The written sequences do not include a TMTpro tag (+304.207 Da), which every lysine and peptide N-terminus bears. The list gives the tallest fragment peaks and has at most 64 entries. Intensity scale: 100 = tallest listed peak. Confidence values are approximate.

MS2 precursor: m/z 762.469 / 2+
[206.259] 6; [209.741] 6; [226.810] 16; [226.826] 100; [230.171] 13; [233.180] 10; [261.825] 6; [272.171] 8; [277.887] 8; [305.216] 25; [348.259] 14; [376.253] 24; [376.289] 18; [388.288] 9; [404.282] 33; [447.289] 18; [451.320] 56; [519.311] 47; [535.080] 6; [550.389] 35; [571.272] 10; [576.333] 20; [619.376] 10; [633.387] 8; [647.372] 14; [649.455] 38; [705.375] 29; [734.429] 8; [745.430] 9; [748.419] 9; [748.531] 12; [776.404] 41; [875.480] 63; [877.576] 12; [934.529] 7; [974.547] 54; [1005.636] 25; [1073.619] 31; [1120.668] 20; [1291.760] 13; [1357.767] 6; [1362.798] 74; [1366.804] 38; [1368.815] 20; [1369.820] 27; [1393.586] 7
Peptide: VDGAEVVVK
Probability: 99%
Bond coverage: 8 of 8
Stretches of unproven order: none
Labelled peaks:
[206.259] 6 "?"; [209.741] 6 "?"; [226.810] 16 "?"; [226.826] 100 "?"; [230.171] 13 "?"; [233.180] 10 "?"; [261.825] 6 "?"; [272.171] 8 "?"; [277.887] 8 "?"; [305.216] 25 "whole tag"; [348.259] 14 "?"; [376.253] 24 "?"; [376.289] 18 "a1"; [388.288] 9 "?"; [404.282] 33 "b1"; [447.289] 18 "?"; [451.320] 56 "y1"; [519.311] 47 "b2"; [535.080] 6 "?"; [550.389] 35 "y2"; [571.272] 10 "?"; [576.333] 20 "b3"; [619.376] 10 "a4"; [633.387] 8 "?"; [647.372] 14 "b4"; [649.455] 38 "y3"; [705.375] 29 "?"; [734.429] 8 "?"; [745.430] 9 "?"; [748.419] 9 "a5"; [748.531] 12 "y4"; [776.404] 41 "b5"; [875.480] 63 "b6"; [877.576] 12 "y5"; [934.529] 7 "?"; [974.547] 54 "b7"; [1005.636] 25 "y7"; [1073.619] 31 "b8"; [1120.668] 20 "y8"; [1291.760] 13 "?"; [1357.767] 6 "?"; [1362.798] 74 "?"; [1366.804] 38 "?"; [1368.815] 20 "?"; [1369.820] 27 "?"; [1393.586] 7 "?"

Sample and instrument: Digestion protease: trypsin. The mass spectrometer used for acquisition was Orbitrap Fusion Lumos.